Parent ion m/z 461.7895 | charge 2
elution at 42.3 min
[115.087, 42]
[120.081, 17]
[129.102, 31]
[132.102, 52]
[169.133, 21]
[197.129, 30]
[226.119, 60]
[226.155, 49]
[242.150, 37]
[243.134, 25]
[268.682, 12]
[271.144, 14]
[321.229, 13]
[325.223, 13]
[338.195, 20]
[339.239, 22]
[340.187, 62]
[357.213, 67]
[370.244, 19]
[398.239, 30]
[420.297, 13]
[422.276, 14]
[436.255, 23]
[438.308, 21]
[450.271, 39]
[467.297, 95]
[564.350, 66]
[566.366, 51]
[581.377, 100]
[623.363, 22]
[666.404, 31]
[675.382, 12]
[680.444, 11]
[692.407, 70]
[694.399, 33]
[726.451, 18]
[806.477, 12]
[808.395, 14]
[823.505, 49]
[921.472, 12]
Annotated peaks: y1 +I at 132.102, y3 +PQ at 357.213, y6 +KLQ at 726.451, y7 +P at 823.505, b2 +VP at 197.129, b3 +K at 325.223, b4 +L at 438.308, b5 +Q at 566.366, y2-18 at 242.150, y2-17 at 243.134, y3-17 at 340.187, y7-17 at 806.477, b4-18 at 420.297, a2 at 169.133, PKL internal at 339.239, KLQ internal at 370.244, PKLQ internal at 467.297, PKLQP internal at 564.350, PKLQPQ internal at 692.407
Putative peptide: VPKLQPQI
Assignment confidence: confident, 99%
Modifications: none; Error: -0.3 ppm; Bonds covered: 6 of 7; Source protein: Eukaryotic translation initiation factor 4 gamma 2 (EIF4G2, P78344); Organism: Homo sapiens; Precursor neutral mass: 921.564 Da

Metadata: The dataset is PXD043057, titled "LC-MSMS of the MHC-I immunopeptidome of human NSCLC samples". Organism(s): Homo sapiens. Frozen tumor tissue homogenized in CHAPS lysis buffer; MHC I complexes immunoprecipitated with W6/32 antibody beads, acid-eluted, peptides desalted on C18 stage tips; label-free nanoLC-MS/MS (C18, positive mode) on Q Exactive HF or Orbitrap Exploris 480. Conditions of this sample: material: lung tumor tissue; clinical group: non-small cell lung carcinoma; extract: MHC class I immunoprecipitation (W6/32), eluted peptides. Note that the peptides were measured with no protease digestion.